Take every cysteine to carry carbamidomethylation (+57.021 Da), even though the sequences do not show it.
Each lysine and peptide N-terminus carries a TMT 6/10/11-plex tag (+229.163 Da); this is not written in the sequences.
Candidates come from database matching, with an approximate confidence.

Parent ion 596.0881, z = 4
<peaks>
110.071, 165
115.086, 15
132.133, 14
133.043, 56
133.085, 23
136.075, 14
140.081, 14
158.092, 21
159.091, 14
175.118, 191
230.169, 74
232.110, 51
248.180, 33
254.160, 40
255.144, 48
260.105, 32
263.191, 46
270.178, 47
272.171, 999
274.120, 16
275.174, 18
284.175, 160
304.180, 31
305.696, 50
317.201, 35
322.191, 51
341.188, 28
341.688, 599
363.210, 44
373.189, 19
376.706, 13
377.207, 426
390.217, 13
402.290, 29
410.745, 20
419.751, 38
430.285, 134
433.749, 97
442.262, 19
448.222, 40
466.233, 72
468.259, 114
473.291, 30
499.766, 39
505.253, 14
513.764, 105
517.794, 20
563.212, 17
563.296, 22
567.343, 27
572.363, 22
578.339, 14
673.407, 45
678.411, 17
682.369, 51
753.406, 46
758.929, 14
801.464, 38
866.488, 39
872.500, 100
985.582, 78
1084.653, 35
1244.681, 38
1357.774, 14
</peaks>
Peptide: SLHDALCVLAQTVKDPR
Estimated probability: 0.99
Not ruled out: none
Mods: only the fixed ones; Elemental formula: C98[13C]8H179N27[15N]2O30S; Precursor mass error: -2.9 ppm; Backbone bonds with an ion: 10 of 16; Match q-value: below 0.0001; Protein match: T-complex protein 1 subunit beta (Cct2, P80314)
Peak labels:
- 175.118: y1
- 272.171: y2
- 678.411: y10^2
- 317.201: b1
- 430.285: b2
- 567.343: b3
- 284.175: b3^2
- 682.369: b4
- 341.688: b4^2
- 753.406: b5
- 377.207: b5^2
- 866.488: b6
- 433.749: b6^2
- 513.764: b7^2
- 563.296: b8^2
- 158.092: y1-NH3
- 254.160: y2-H2O
- 255.144: y2-NH3
- 402.290: a2
- 232.110: internal CV-CO
- 260.105: internal CV
- 274.120: internal LC
- 373.189: internal LCV
- 473.291: internal KD
- 673.407: internal TVKD
- 110.071: imm. H
- 133.043: imm. C(cam)
- 230.169: tag ion

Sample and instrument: The sample was obtained from Mus musculus. Conditions of this sample: material: CD4+ T cell blasts; extract: streptavidin affinity purification; mixed: p110δ-AviTag vs control pull-down, unstimulated vs TCR-stimulated. Digestion was done with trypsin. For these measurements the instrument was Q Exactive Plus and fragmentation was done by HCD.